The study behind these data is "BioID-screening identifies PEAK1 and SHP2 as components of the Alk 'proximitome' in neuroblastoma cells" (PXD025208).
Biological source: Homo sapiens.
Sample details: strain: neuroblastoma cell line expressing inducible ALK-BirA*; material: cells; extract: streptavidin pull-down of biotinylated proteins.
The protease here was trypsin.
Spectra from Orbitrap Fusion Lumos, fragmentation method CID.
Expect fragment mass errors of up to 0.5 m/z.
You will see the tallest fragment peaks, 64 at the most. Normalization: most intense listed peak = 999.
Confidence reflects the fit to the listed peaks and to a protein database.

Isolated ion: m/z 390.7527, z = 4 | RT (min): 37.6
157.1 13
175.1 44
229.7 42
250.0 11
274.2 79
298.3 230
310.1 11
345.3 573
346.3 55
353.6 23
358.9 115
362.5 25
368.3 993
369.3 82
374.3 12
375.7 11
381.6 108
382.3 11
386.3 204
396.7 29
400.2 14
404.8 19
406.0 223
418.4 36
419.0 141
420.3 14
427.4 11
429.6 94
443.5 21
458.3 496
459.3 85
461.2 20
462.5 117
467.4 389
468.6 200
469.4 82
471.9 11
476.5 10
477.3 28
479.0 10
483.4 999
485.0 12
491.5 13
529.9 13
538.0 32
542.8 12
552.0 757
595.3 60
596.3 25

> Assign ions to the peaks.
483.4 [b3(2+)], 368.3 [b4(3+)], 552.0 [b4(2+)], 345.3 [y3], 458.3 [y4], 298.3 [y5(2+)], 406.0 [b5(3+)], 386.3 [p-H2O(4+)], 419.0 [b2(2+)], 429.6 [b6(3+)], 459.3 [y4 13C], 274.2 [y2], 595.3 [y5], 175.1 [y1], 229.7 [y4(2+)], 596.3 [y5 13C]

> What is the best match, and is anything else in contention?
(tmtpro)-K(tmtpro)VEHLAVR 0.99